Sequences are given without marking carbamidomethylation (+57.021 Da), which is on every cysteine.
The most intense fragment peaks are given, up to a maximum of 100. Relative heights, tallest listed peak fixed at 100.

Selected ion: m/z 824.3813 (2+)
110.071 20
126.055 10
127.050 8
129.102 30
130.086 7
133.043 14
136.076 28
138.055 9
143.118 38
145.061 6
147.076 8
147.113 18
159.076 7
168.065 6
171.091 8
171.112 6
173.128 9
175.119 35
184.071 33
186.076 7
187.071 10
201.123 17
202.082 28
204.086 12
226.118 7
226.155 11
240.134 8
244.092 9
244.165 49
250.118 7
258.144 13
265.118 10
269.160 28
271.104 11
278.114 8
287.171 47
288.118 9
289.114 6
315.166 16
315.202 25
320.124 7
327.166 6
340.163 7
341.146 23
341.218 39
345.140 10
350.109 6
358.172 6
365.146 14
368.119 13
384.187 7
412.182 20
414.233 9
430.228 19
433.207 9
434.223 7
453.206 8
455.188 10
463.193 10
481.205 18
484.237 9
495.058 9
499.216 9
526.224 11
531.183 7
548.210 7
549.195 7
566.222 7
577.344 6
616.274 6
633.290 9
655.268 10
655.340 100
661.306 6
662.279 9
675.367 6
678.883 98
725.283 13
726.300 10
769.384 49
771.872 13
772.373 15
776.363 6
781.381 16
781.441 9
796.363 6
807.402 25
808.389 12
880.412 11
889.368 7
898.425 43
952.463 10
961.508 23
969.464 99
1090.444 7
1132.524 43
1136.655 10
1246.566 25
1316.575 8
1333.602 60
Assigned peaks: y1 +K (147.11) | y2 +P (244.17) | y3 +A (315.20) | y4 +D (430.23) | y6 +PQ (655.34) | y7 +N (769.38) | y8 +E (898.43) | y9 +A (969.46) | y10 +Y (1132.52) | y11 +N (1246.57) | y12 +S (1333.60) | b2 +GS (145.06) | b3 +G (202.08) | b4 +I (315.17) | y1-H2O (129.10) | y1-NH3 (130.09) | y2-H2O (226.16) | y8-H2O (880.41) | y12-NH3 (1316.58) | b2-H2O (127.05) | b3-H2O (184.07) | b5-H2O (384.19) | b6-NH3 (499.22) | b7-NH3 (662.28) | a4 (287.17) | int. GI-CO (143.12) | int. DA-CO (159.08) | int. GI (171.11) | int. IS-CO (173.13) | int. DA (187.07) | int. IS (201.12) | int. PQ (226.12) | int. SGI-H2O (240.13) | int. EN (244.09) | int. NY-CO (250.12) | int. SGI (258.14) | int. NY (278.11) | int. NPQ (340.16) | int. ENP (341.15) | int. SNY (365.15) | int. AENP (412.18) | int. NPQD (455.19) | immonium Y (136.08)
Candidate sequences:
1. GSGISNYAENPQDAPK	0.99
Molecular formula: C69H106N20O27 | Calculated monoisotopic mass: 1646.7536 Da | Mass error: -3.4 ppm | Matched intensity: 58% | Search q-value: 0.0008 | Source protein: apyrase (ENTPD3, A0A3Q1MDD8)

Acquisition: Sample origin: Bos taurus. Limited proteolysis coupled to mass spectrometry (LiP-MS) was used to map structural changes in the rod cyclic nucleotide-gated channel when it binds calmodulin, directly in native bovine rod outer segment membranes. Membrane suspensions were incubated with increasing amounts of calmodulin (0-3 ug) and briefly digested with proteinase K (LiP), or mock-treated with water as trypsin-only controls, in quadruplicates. Sample details: material: rod outer segment membranes. Proteolysis: trypsin. The spectra come from Orbitrap Exploris 480, and fragmentation was by HCD.